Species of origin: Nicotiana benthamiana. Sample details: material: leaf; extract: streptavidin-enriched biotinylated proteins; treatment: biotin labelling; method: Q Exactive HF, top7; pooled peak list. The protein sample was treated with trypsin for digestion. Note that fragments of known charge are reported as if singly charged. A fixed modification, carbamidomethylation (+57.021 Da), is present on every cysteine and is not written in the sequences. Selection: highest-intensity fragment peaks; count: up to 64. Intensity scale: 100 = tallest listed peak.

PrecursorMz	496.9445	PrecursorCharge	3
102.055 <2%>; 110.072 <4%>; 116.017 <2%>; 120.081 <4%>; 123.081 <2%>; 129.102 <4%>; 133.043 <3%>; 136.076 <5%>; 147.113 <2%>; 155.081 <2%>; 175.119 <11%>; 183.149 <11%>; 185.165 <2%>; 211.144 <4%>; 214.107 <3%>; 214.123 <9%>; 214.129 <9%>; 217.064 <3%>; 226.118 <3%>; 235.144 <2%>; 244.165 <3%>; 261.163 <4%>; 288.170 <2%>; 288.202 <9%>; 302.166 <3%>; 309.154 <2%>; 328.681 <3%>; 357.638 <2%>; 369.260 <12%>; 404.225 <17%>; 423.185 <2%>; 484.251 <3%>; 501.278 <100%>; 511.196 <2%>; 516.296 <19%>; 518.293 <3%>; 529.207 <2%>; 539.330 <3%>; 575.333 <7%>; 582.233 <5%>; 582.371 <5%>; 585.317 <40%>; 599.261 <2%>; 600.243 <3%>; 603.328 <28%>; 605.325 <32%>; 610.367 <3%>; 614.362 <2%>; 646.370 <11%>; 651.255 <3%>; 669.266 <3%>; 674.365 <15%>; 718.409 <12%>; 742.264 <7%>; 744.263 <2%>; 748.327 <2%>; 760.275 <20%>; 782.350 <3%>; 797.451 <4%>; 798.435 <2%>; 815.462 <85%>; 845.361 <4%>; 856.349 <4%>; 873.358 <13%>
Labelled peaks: y1 = 175.119 | y2 = 288.202 | y4 = 518.293 | y5 = 605.325 | y6 = 718.409 | y7 = 815.462 | b3 = 369.260 | b4 = 516.296 | b5 = 603.328 | b5++ = 302.166 | b6 = 674.365 | y7-H2O = 797.451 | y7-NH3 = 798.435 | b2-NH3++ = 120.081 | b5-CH4SO = 539.330 | b5-H2O = 585.317 | b6-CH4SO = 610.367 | b6-H2O++ = 328.681 | a5 = 575.333 | a6 = 646.370 | PL-CO internal = 183.149 | PL internal = 211.144 | imm E = 102.055
Peptide call: RVIM(ox)SAPLSTELR 0.99
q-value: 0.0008; Observed mass: 1487.812 Da